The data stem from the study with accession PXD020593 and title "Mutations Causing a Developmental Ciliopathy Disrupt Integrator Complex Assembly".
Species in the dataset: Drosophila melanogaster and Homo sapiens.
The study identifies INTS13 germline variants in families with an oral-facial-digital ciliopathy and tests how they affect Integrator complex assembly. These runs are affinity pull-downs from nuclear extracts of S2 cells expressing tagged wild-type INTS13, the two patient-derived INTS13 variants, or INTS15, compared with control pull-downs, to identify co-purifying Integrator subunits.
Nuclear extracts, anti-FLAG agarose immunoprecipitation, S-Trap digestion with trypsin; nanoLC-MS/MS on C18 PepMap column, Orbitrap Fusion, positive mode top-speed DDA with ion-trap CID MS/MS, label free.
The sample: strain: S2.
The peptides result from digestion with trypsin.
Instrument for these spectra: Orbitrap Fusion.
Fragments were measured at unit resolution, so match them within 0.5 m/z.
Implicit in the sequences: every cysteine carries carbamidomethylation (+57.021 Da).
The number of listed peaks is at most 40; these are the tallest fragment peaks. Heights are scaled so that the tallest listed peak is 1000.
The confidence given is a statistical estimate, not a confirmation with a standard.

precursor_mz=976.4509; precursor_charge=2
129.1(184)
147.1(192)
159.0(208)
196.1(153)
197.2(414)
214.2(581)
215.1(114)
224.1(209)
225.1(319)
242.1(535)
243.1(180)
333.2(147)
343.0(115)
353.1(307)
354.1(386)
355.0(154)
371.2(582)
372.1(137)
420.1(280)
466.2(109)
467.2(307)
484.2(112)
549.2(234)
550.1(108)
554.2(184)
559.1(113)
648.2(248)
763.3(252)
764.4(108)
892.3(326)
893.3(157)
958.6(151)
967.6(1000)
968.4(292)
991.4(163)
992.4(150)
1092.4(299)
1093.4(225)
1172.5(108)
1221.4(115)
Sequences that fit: {"QLELSCETVEDVESWK": 0.99}
Mods: only the fixed ones | Precursor error: -0.4 ppm | Explained intensity: 83% | Backbone bonds with an ion: 13 of 15 | Measured neutral mass: 1950.887 Da
Fragment assignments:
129.1,y1-H2O
147.1,y1
159.0,imm W
214.2,a2
224.1,b2-H2O
225.1,b2-NH3
242.1,b2
333.2,y2
343.0,a3
353.1,b3-H2O
354.1,b3-NH3
371.2,b3
372.1,b3 isotope
420.1,y3
466.2,b4-H2O
467.2,b4-NH3
484.2,b4
549.2,y4
550.1,y4 isotope
554.2,b5-NH3
648.2,y5
763.3,y6
764.4,y6 isotope
892.3,y7
893.3,y7 isotope
967.6,parent-H2O++
991.4,y8
1092.4,y9
1093.4,y9 isotope
1172.5,b10-NH3
1221.4,y10